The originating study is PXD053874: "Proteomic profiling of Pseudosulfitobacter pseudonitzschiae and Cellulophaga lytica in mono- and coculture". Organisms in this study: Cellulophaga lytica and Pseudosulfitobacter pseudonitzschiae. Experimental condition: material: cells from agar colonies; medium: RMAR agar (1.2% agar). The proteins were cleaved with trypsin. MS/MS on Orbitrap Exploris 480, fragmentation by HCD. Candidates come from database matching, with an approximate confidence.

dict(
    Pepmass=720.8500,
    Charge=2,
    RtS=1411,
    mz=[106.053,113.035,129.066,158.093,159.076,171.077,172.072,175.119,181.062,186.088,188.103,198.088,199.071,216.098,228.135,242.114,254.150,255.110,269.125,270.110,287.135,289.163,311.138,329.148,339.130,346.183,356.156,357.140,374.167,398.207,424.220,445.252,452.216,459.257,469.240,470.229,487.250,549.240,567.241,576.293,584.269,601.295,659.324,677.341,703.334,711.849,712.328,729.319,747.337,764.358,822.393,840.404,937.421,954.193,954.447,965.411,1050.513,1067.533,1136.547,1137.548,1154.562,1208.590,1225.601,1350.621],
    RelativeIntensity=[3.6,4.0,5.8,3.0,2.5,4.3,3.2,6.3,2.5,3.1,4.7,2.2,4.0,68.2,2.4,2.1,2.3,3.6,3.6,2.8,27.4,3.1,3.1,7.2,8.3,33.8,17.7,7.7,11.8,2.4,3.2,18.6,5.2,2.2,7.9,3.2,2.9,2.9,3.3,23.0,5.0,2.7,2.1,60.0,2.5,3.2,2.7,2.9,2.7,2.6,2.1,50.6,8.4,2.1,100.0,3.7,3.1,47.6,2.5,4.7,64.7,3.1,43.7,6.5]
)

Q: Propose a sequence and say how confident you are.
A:
1. TNASLNYTMVGNR - 99%

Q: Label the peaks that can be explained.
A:
175.119	y_1 +R
289.163	y_2 +N
346.183	y_3 +G
445.252	y_4 +V
576.293	y_5 +M
677.341	y_6 +T
840.404	y_7 +Y
954.447	y_8 +N
1067.533	y_9 +L
1154.562	y_10 +S
1225.601	y_11 +A
216.098	b_2 +TN
287.135	b_3 +A
374.167	b_4 +S
487.250	b_5 +L
601.295	b_6 +N
764.358	b_7 +Y
158.093	y_1-NH3
659.324	y_6-H2O
822.393	y_7-H2O
937.421	y_8-NH3
1050.513	y_9-NH3
1136.547	y_10-H2O
198.088	b_2-H2O
199.071	b_2-NH3
269.125	b_3-H2O
270.110	b_3-NH3
356.156	b_4-H2O
357.140	b_4-NH3
469.240	b_5-H2O
470.229	b_5-NH3
584.269	b_6-NH3
747.337	b_7-NH3
188.103	a_2
459.257	a_5
711.849	precursor-H2O++
159.076	int(AS)
172.072	int(GN)
186.088	int(NA)
228.135	int(LN)

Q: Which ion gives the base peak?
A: The annotation at m/z 954.447 is y_8, which stands for the last 8 residues (NYTMVGNR), charge 1+.

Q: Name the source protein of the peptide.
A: TonB-dependent receptor plug (Celly_0153, F0RGG3, Cellulophaga lytica), residues 540 to 552.